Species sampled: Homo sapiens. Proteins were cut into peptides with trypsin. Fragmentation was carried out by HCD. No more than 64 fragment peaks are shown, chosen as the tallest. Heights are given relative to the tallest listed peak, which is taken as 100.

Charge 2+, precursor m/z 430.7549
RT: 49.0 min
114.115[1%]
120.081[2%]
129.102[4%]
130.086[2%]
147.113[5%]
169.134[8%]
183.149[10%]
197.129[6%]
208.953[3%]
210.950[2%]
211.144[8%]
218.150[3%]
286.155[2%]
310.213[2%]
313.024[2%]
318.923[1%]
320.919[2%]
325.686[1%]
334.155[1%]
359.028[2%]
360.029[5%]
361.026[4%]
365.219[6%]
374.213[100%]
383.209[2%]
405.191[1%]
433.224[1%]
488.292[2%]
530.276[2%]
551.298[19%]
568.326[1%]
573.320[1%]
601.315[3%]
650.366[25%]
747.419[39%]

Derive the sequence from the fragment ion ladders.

The neutral mass calculated from the precursor m/z 430.7549 and charge 2+ is 859.495 Da.

y series | from C-terminus | start H2O + H+ (19.018):
y1 147.113: +128.095 = K
y2 218.150: +71.037 = A
y3 365.219: +147.069 = F
y4 551.298: +186.079 = W
y5 650.366: +99.068 = V
y6 747.419: +97.053 = P
MH+ minus the last y ion: 113.08 = L/I

b series | from N-terminus | start H+ (1.007):
b2 211.144: +210.137 = a gap that may be L/I + P (this step gives no order)
b3 310.213: +99.069 = V

This spectrum was matched to LPVWFAK, which has a computed mass of 859.496 Da. Caveat: nothing in these steps tells L from I.

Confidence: very high
Fragment matches: y1 (147.113); y2 (218.150); y3 (365.219); y4 (551.298); y5 (650.366); y5 2+ (325.686); y6 (747.419); y6 2+ (374.213); b2 (211.144); b3 (310.213); y1-H2O (129.102); y1-NH3 (130.086); a2 (183.149); internal PV-CO (169.134); internal PV (197.129); internal VW (286.155); internal WF (334.155); internal PVW (383.209); internal WFA (405.191); internal VWF (433.224); internal PVWF (530.276); internal PVWFA (601.315); imm F (120.081)